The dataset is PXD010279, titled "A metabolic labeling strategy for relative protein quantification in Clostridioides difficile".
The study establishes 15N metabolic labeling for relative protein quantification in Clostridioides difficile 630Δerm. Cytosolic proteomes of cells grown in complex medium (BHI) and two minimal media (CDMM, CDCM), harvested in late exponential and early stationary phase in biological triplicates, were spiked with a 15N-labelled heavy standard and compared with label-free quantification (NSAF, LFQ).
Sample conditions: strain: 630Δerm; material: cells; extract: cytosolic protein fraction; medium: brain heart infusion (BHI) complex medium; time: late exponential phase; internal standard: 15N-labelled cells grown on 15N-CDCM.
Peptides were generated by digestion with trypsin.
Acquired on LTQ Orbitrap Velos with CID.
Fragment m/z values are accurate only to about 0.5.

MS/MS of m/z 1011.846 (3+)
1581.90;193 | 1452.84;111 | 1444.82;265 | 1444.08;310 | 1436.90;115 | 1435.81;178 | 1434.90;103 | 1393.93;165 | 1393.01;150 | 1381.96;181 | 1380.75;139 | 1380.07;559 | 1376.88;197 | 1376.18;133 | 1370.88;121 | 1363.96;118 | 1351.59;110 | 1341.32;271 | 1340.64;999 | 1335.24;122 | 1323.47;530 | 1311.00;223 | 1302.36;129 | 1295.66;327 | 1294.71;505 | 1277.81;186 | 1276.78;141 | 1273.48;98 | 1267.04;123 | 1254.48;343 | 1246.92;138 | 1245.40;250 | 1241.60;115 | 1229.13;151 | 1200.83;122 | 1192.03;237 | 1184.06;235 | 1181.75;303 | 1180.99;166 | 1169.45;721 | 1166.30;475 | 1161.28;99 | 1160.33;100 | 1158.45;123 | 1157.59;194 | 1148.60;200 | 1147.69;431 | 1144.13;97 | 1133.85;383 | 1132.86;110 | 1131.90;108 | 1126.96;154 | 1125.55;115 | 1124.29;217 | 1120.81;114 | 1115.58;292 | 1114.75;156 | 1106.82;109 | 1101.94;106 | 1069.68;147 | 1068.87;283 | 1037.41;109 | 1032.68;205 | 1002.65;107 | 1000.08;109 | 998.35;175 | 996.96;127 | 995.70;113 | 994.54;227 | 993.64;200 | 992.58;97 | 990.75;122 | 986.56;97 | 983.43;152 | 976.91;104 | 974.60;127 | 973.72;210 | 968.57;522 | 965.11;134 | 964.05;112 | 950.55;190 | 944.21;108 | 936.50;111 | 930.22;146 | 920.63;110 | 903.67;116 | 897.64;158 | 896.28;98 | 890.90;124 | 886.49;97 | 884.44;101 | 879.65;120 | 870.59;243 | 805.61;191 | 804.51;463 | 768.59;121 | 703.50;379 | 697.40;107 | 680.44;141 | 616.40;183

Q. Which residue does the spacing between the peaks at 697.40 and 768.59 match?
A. gap=71.19; residue=alanine (A); residue mass=71.04

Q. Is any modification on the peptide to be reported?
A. None to report.

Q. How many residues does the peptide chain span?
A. The peptide has 29 residues.

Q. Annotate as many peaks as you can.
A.
- y5, 616.40
- b7-NH3, 680.44
- b7, 697.40
- y6, 703.50
- b8, 768.59
- y7, 804.51
- y7 isotope, 805.61
- y16++, 870.59
- b9, 897.64
- y8, 903.67
- b19++, 944.21
- y9, 1032.68
- y21++, 1133.85
- y10, 1147.69
- y10 isotope, 1148.60
- b23++, 1166.30
- y22++, 1169.45
- b12, 1181.75
- y24++, 1254.48
- b13-H2O, 1276.78
- b13, 1294.71
- b13 isotope, 1295.66
- y25++, 1311.00
- b26++, 1323.47
- b27++, 1380.07
- b28++ or y28-H2O++, 1444.08
- b15 or y28++, 1452.84
- y14, 1581.90

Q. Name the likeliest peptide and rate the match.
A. EGNIIGIAEGNLLSAGDYVDEVTSNLIEK [secure]

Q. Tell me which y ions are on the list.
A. y5, y6, y7, y8, y9, y10, y14, y16, y21, y22, y24 and y25.

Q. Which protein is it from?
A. Phosphatase (CD630_25610, Q182P9), residues 464 to 492.